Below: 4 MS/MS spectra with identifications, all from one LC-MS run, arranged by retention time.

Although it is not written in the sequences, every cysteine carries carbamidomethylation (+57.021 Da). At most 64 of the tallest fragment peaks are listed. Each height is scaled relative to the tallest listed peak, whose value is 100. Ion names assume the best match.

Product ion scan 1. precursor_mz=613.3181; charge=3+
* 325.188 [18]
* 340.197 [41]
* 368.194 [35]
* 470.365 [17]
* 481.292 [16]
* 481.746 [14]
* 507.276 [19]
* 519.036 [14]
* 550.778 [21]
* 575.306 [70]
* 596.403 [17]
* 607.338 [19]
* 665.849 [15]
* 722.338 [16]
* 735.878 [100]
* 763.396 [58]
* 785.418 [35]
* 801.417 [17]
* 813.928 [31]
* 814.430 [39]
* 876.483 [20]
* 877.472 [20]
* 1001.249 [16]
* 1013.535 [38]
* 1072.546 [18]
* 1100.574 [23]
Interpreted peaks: y7 (763.40); y8 (876.48); y9 (1013.54); y9++ (507.28); y10 (1100.57); y11++ (607.34); y14++ (735.88); y15++ (785.42); y16++ (813.93); y17+++ (575.31); b5 (368.19); b11++ (481.75); a5 (340.20); internal PGVA (325.19); y16++ M+1 (814.43)
Proposed sequence: GGPGVAADISHINTNSTVK
Est. probability: 90%
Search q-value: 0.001; Neutral mass: 1836.932 Da

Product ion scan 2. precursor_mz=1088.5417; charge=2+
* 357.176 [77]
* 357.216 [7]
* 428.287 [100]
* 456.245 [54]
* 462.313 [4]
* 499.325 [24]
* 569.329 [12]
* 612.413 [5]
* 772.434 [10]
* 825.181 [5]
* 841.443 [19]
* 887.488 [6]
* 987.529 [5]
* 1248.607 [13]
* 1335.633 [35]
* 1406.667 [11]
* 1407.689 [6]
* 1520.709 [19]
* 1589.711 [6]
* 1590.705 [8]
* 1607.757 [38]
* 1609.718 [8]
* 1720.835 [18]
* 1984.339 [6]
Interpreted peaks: y4 (428.29); y5 (499.33); y6 (612.41); y7 (772.43); y9 (987.53); y11 (1248.61); y12 (1335.63); y13 (1406.67); y14 (1520.71); y15 (1607.76); y16 (1720.84); b3 (357.18); b4 (456.25); b5 (569.33); b8 (841.44)
Proposed sequence: DIQVLSNASCTTNCLAPLAK
Est. probability: 99%
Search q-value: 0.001; Neutral mass: 2175.069 Da

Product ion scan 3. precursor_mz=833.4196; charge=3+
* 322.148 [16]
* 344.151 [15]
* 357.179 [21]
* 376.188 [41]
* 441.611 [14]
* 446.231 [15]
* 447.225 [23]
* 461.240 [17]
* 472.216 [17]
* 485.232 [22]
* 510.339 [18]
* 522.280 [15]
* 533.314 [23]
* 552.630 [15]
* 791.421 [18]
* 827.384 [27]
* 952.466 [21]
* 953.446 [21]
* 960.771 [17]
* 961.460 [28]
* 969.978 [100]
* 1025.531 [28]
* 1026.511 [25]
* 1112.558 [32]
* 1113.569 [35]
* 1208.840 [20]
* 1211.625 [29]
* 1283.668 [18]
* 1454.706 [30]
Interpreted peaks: y4 (510.34); y9 (1025.53); y10 (1112.56); y11 (1211.63); y13 (1454.71); y18++ (969.98); y19++ (1026.51); b3 (376.19); b4 (447.23); y18-NH3++ (961.46); internal PSAT (357.18); internal PSATQ (485.23); y10 M+1 (1113.57)
Proposed sequence: FEVALPSATQNEVSGEEAEHLIK
Est. probability: 90%
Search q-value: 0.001; Neutral mass: 2497.237 Da

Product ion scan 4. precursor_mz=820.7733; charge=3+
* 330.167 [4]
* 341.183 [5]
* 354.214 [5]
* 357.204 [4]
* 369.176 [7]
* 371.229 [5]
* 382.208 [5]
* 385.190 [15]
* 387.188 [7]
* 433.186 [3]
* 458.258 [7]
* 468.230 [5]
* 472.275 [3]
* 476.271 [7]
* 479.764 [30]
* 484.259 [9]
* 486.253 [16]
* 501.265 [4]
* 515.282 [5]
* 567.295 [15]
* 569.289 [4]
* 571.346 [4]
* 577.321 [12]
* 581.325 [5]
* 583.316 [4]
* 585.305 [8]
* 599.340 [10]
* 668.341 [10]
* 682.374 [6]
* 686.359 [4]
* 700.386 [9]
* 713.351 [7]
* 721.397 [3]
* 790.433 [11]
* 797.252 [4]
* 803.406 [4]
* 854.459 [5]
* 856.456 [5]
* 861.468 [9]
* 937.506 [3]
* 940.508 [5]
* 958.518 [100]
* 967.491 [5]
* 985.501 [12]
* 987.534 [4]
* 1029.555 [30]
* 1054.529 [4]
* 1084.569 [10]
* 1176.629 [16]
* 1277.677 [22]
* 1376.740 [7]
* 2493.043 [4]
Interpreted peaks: y4 (476.27); y5 (577.32); y7 (790.43); y8 (861.47); y9 (958.52); y9++ (479.76); y10 (1029.56); y10++ (515.28); y11 (1176.63); y12 (1277.68); y13 (1376.74); b3 (330.17); b4 (387.19); b5 (486.25); b6 (599.34); b7 (700.39); b9 (854.46); b10 (985.50); b11 (1084.57); y4-H2O (458.26); y9-H2O (940.51); b4-H2O (369.18); b6-H2O (581.33); b7-H2O (682.37); b10-H2O (967.49); a6 (571.35); internal TGVI (371.23); internal PANV (382.21); internal PGMV (385.19); internal PGMVV (484.26); internal PGMVVT (585.31)
Proposed sequence: VETGVITPGMVVTFAPANVTTEVK
Est. probability: 99%
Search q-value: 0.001; Neutral mass: 2459.298 Da

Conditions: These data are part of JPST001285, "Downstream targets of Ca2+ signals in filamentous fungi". Sample details: organism: Aspergillus nidulans. Proteolytic enzyme: trypsin. Instrument = Q Exactive; fragmentation = HCD.